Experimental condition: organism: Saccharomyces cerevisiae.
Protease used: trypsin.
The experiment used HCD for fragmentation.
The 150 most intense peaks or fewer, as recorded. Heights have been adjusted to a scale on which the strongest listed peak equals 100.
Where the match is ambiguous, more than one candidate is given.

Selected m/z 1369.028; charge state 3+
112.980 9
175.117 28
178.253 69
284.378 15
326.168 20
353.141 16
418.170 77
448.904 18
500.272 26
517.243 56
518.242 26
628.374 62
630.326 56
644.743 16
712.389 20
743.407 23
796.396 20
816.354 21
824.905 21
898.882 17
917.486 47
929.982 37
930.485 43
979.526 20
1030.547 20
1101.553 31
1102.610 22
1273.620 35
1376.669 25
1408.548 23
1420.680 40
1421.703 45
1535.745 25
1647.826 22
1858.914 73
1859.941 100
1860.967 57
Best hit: (+42.01)-FNNVLLTADKFASAGYM(+15.99)VFVPDILFGDAISSDKPIDR [toss-up, 40%]
Precursor neutral mass: 4104.062 Da
Ions assigned: 175.117 y1, 500.272 y4, 628.374 y5, 917.486 y8, 1030.547 y9, 1273.620 y12, 1420.680 y13, 1858.914 y17, 929.982 y17++, 979.526 y18++, 418.170 b3, 517.243 b4, 630.326 b5, 743.407 b6, 796.396 b15++, 326.168 PDI internal, 518.242 b4 M+1, 930.485 y17++ M+1